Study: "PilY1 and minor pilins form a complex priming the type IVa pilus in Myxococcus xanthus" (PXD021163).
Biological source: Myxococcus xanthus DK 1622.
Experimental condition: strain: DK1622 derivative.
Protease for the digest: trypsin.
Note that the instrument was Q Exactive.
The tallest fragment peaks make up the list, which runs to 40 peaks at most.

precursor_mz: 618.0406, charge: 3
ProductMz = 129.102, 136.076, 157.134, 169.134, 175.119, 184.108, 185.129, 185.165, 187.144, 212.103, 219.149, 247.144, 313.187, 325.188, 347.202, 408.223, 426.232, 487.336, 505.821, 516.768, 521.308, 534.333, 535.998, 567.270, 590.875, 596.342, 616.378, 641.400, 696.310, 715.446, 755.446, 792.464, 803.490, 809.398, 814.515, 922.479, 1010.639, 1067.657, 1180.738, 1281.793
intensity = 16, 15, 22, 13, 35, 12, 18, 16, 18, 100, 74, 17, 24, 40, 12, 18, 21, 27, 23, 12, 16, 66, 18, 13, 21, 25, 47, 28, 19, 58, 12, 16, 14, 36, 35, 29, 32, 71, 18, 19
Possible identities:
1. FVPNITIGPVVVEAIKR [0.99]
Modifications: none; Elemental formula: C87H146N22O22; Calculated monoisotopic mass: 1851.0982 Da; Share of listed intensity explained: 71%; Cleavages seen: 10 of 16; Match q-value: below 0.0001; From protein: Ribulose-phosphate 3-epimerase (rpe, Q1CYV1); Location: 44-60; Precursor neutral mass: 1851.100 Da; Order taken from the database: F1-V2, P3-I5, P9-V10, A14-K16
Assigned peaks:
175.119  y1
184.108  internal PN-CO
212.103  internal PN
219.149  a2
247.144  b2
325.188  internal PNI
426.232  internal PNIT
487.336  y4
505.821  y9++
534.333  y10++
535.998  y15+++
590.875  y11++
596.342  internal PNITIG
616.378  y5
641.400  y12++
715.446  y6
803.490  y15++
814.515  y7
1010.639  y9
1067.657  y10
1180.738  y11
1281.793  y12
Likely co-fragmented peptide: ALQILENFMR [z=2] - b2 185.129, b3 313.187, y4 567.270, y5 696.310, y6 809.398, y7 922.479